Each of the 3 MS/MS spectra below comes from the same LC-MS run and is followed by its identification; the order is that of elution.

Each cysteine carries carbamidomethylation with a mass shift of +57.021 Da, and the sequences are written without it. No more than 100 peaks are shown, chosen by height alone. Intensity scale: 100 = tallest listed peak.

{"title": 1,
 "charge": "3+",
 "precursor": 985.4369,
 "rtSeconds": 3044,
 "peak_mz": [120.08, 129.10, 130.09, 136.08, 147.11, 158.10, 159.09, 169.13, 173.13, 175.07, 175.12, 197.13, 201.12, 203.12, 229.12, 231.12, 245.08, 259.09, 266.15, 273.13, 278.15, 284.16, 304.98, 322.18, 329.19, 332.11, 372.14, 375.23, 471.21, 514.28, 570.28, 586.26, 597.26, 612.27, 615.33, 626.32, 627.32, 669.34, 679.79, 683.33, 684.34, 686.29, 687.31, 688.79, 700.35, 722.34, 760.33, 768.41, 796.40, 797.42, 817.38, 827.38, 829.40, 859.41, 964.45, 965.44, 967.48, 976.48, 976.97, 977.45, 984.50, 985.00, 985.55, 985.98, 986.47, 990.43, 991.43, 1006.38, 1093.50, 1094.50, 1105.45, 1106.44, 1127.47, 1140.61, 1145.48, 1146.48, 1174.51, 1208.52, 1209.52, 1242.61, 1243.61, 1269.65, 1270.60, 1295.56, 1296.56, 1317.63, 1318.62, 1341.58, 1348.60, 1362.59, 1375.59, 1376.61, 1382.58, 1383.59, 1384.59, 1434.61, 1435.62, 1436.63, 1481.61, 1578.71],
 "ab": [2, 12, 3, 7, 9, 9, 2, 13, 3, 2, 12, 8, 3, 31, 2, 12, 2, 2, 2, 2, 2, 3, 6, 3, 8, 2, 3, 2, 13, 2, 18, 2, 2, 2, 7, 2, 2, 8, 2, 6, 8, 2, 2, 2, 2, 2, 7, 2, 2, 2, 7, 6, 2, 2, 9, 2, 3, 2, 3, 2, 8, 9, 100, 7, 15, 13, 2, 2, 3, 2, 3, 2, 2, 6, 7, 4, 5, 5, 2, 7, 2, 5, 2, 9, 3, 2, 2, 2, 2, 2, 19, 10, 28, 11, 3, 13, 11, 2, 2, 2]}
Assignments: 120.08 is Imm-F, 129.10 is y1-H2O, 130.09 is y1-NH3, 136.08 is Imm-Y, 147.11 is y1, 203.12 is a2, 231.12 is b2, 266.15 is internal PVS-H2O, 278.15 is y2, 284.16 is internal PVS, 332.11 is internal SDE, 514.28 is y4, 615.33 is y5, 679.79 is b13-NH3 2+, 817.38 is y7, 827.38 is b8, 964.45 is y8, 990.43 is b9, 991.43 is b9 isotope, 1093.50 is y9, 1094.50 is y9 isotope, 1174.51 is b11, 1208.52 is y10, 1209.52 is y10 isotope, 1295.56 is y11, 1296.56 is y11 isotope, 1375.59 is b13, 1382.58 is y12, 1383.59 is y12 isotope, 1384.59 is y12 2nd isotope, 1578.71 is y14
Assignment: MVSSEGVHYPSSNPVSSDEFSDTHVMK at M+1 [0.99]
Modifications: none
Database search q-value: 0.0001
Protein: Uncharacterized protein (8030474K03Rik, Q8BZY1)
Stretches of unproven order: M1-V2, S3-H8, P10-S11, S12-N13, P14-V15, S21-D22, H24-V25

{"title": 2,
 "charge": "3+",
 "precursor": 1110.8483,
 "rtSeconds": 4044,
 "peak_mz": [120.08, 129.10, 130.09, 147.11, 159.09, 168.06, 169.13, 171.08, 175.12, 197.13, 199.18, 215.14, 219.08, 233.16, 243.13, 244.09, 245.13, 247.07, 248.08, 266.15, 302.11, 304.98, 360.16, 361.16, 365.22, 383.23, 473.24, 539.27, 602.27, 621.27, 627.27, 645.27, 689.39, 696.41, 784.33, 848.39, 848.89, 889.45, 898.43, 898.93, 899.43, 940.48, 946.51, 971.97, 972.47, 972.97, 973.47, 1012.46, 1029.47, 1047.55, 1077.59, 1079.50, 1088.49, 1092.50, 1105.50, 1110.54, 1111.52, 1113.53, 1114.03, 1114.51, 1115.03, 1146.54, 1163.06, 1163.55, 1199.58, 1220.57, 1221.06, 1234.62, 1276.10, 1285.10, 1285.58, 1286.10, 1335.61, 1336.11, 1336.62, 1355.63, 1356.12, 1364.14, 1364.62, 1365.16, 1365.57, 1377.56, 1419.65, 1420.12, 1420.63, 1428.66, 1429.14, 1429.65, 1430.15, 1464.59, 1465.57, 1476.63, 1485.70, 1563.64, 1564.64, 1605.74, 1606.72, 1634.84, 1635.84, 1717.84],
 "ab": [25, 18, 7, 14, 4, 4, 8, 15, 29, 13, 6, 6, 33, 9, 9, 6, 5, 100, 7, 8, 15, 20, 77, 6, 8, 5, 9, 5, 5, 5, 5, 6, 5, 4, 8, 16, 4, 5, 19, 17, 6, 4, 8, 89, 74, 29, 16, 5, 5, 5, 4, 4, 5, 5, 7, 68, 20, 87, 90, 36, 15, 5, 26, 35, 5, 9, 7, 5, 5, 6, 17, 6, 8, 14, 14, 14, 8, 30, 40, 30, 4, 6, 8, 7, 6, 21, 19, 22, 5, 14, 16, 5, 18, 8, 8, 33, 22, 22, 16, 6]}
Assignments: 120.08 is Imm-F, 169.13 is internal VP-CO, 175.12 is y1, 197.13 is internal VP, 215.14 is internal LE-CO, 219.08 is a2, 243.13 is internal LE, 244.09 is internal EN, 245.13 is internal ML, 247.07 is b2, 248.08 is b2 isotope, 360.16 is b3, 361.16 is b3 isotope, 473.24 is b4, 889.45 is y16-H2O 2+, 898.43 is y16 2+, 898.93 is y16 2+ isotope, 899.43 is y16 2+ 2nd isotope, 971.97 is y17 2+, 972.47 is y17 2+ isotope, 972.97 is y17 2+ 2nd isotope, 973.47 is y17 2+ 3rd isotope, 1029.47 is y18 2+, 1113.53 is y20 2+, 1114.03 is y20 2+ isotope, 1163.06 is y21 2+, 1163.55 is y21 2+ isotope, 1220.57 is y22 2+, 1221.06 is y22 2+ isotope, 1276.10 is y23-H2O 2+, 1285.10 is y23 2+, 1335.61 is y24 2+, 1336.11 is y24 2+ isotope, 1355.63 is y25-NH3 2+, 1364.14 is y25 2+, 1419.65 is y26-H2O 2+, 1420.12 is y26-NH3 2+, 1428.66 is y26 2+
Assignment: DMLLEGTEDVPADFPNSGREENEATHSVLR at M+2 [0.90]
Modifications: none
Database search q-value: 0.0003
Protein: Thyroid hormone receptor interactor 11 (Trip11, B2RY51)
Stretches of unproven order: D1-M2, P11-A12, P15-L29

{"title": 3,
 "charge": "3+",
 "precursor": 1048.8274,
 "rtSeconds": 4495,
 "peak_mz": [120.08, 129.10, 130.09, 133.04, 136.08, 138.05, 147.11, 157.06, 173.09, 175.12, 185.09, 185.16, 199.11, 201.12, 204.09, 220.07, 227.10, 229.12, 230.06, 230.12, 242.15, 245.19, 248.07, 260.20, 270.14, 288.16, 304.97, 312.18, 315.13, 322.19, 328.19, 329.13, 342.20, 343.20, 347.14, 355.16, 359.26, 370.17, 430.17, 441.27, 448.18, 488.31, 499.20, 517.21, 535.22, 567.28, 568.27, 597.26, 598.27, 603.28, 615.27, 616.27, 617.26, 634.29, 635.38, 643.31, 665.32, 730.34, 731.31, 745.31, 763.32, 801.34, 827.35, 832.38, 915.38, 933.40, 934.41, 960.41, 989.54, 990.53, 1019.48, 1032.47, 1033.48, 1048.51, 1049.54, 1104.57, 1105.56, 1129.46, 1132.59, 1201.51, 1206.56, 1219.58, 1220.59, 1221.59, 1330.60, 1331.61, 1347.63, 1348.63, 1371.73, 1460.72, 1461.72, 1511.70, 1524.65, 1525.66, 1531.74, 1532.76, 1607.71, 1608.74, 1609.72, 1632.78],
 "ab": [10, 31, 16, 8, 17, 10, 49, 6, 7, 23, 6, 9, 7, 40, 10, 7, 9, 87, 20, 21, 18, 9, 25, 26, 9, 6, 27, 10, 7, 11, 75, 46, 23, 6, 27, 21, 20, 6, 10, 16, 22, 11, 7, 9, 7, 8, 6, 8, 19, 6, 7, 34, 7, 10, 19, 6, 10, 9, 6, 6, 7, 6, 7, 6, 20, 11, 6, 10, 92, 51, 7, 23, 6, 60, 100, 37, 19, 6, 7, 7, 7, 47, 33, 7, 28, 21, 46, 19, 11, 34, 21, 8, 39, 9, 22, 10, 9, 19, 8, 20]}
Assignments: 120.08 is Imm-F, 129.10 is y1-H2O, 130.09 is y1-NH3, 133.04 is a1, 147.11 is y1, 173.09 is internal TA, 199.11 is internal PE-CO, 201.12 is internal VT, 220.07 is a2, 227.10 is internal PE, 229.12 is internal VE, 230.06 is b2-H2O, 242.15 is internal IQ, 248.07 is b2, 260.20 is y2, 270.14 is internal SVT-H2O, 288.16 is internal SVT, 329.13 is b3-H2O, 342.20 is internal EVI, 343.20 is internal EVI isotope, 347.14 is b3, 355.16 is internal PEQ, 359.26 is y3, 430.17 is b4-H2O, 448.18 is b4, 488.31 is y4, 517.21 is b5-H2O, 535.22 is b5, 616.27 is b6-H2O, 634.29 is b6, 635.38 is y5, 665.32 is y11-H2O 2+, 730.34 is internal PEQFEV, 745.31 is b7-H2O, 763.32 is b7, 933.40 is b9-H2O, 989.54 is y8, 1032.47 is b10-H2O, 1104.57 is y9, 1219.58 is y10, 1330.60 is y11-NH3, 1331.61 is y11-NH3 isotope, 1347.63 is y11, 1348.63 is y11 isotope, 1460.72 is y12, 1461.72 is y12 isotope, 1531.74 is y13, 1532.76 is y13 isotope, 1632.78 is y14
Assignment: CSVTSVESTVSSGTQTAIQDDPEQFEVIK at M+2 [0.99]
Modifications: only the fixed ones
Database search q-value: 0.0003
Protein: Brefeldin A-inhibited guanine nucleotide-exchange protein 2 (Arfgef2, A2A5R2)
Stretches of unproven order: C1-S2, S8-Q15, P22-Q24

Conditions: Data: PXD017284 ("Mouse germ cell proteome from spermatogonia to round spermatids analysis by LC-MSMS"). Sample source (organism): Mus musculus. Proteins were subjected to digestion with trypsin. Fragment spectra were generated by HCD and measured on Q Exactive HF.